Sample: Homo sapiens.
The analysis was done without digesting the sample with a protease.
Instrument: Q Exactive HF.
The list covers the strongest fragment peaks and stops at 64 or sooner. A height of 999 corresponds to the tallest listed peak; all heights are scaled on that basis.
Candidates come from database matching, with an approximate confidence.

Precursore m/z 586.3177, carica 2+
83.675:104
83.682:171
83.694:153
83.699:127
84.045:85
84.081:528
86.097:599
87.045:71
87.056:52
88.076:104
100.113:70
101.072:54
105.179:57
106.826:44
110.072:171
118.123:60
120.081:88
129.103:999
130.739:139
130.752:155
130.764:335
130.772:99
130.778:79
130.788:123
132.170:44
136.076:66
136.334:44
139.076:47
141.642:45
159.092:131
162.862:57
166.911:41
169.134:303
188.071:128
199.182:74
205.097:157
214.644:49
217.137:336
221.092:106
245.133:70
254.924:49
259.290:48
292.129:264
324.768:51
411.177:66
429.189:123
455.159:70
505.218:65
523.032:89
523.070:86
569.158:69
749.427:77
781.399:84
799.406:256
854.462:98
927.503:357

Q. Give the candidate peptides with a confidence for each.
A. LMKKLEHSW, 99%

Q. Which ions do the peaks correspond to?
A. 86.097 imm L/I, 84.081 imm K-NH3, 927.503 y7, 217.137 a2, 292.129 y2, 799.406 y6, 110.072 imm H, 205.097 y1, 159.092 imm W, 429.189 y3, 84.045 imm E-H2O, 781.399 y6-H2O, 245.133 b2, 411.177 y3-H2O

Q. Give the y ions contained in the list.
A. y1, y2, y3, y6 and y7.